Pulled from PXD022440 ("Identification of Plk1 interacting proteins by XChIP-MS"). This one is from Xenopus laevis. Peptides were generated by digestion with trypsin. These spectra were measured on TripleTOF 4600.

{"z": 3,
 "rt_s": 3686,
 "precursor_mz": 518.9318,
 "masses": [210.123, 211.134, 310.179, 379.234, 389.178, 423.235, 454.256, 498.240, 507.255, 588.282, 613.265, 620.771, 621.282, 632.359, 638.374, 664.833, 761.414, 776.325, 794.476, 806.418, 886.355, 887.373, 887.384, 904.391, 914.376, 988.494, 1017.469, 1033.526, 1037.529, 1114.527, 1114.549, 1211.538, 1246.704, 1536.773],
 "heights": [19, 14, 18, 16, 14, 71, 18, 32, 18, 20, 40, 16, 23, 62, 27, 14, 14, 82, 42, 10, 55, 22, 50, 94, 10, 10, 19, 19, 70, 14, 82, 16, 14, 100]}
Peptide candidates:
1. QVVNPLQYDEHGR (prob. 99%)
Modifications: none
Calculated mass: 1553.7587 Da
Precursor mass error: +9.6 ppm
Backbone bonds with an ion: 6 of 12
Measured neutral mass: 1553.774 Da
Order not shown by the fragments: Q1-N4, E10-R13
Annotation: 210.123 b2-H2O, 310.179 b3-NH3, 423.235 b4-H2O, 498.240 y4, 613.265 y5, 776.325 y6, 887.373 y7-NH3, 904.391 y7, 1017.469 y8, 1114.527 y9, 1211.538 y10-NH3